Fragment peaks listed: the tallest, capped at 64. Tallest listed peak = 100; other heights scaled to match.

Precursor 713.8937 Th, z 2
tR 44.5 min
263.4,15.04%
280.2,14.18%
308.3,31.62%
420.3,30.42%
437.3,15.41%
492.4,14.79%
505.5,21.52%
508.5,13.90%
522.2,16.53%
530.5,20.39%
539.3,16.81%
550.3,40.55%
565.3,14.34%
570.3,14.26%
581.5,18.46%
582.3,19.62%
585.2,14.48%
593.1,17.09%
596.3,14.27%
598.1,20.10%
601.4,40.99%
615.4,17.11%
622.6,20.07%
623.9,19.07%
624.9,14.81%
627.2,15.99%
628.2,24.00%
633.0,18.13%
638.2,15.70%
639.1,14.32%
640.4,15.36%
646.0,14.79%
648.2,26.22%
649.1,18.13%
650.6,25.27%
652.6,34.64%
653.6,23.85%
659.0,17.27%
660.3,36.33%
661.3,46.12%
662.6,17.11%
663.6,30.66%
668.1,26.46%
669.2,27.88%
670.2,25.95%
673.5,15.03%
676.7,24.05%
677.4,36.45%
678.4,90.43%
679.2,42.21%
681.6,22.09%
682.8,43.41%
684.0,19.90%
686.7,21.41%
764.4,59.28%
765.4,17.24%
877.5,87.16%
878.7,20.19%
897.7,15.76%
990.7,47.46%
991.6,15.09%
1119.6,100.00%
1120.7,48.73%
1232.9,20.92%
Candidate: [Carbamidomethyl]-HLEIIYAINQR
Confidence: tentative, 55%
Alternatives: H[Carbamidomethyl]LEIIYAINQR, doubtful, 35%
The site of the modification is ambiguous.
Protein match: Glycogen phosphorylase, brain form (Pygb, Q8CI94) | Protein positions: 400-410 | Protein's organism: Mus musculus | Measured neutral mass: 1425.773 Da
Matched peaks under the best match: y4+ 530.5; y5+ 601.4; y6+ 764.4; y7+ 877.5; y8+ 990.7; y9+ 1119.6; b2+ 308.3; b3+ 437.3; b4+ 550.3; b7+ 897.7; a2+ 280.2; y6+ iso1 765.4; y8+ iso1 991.6; y9+ iso1 1120.7

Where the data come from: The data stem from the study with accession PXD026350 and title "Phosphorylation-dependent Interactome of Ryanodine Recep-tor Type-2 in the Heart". The biological material was derived from Mus musculus. The protease here was trypsin. MS2 spectra: CID, acquired on LTQ Orbitrap Discovery. Fragment masses are of low resolution, good to about 0.5 m/z.